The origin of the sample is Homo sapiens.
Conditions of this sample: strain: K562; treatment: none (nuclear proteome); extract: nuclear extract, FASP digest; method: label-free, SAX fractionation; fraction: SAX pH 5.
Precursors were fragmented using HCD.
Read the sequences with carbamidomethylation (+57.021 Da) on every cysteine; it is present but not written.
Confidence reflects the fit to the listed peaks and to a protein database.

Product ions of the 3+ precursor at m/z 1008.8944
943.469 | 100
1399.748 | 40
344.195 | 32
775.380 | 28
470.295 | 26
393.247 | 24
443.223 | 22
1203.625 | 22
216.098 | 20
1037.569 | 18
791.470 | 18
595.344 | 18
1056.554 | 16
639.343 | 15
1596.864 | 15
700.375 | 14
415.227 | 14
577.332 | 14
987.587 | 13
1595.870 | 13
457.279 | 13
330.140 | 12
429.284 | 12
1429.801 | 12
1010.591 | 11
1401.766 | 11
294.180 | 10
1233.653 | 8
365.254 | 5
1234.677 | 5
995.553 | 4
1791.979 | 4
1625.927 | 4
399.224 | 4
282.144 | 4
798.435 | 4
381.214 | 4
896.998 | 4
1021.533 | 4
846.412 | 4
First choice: SQNIPVPTTVPVPVPVPVFLPAPLDSSEK - very likely
Modifications: none; Elemental formula: C141H226N32O41; Explained intensity: 78%; Backbone bonds with an ion: 13 of 28; Taxon: Homo sapiens; Precursor neutral mass: 3023.661 Da; Order taken from the database: S1-Q2, P5-V6, P7-V10, P11-V12, P13-V14, P15-V16, P17-V18, P23-K29
Marked peaks: 943.47 = y9, 1399.75 = y13, 344.20 = int(PVF), 775.38 = y7, 393.25 = int(VPVP), 443.22 = b4, 1203.63 = y11, 216.10 = b2, 1037.57 = b10, 595.34 = int(PVPTTV), 1056.55 = y10, 639.34 = b6, 1596.86 = y15 isotope, 700.38 = y13^2+, 415.23 = a4, 1595.87 = y15, 457.28 = int(PVFL), 330.14 = b3, 1429.80 = b14, 294.18 = int(PVP), 1234.68 = y24-NH3^2+, 1791.98 = y17, 1625.93 = b16, 399.22 = int(VPTT), 798.44 = y15^2+, 846.41 = y8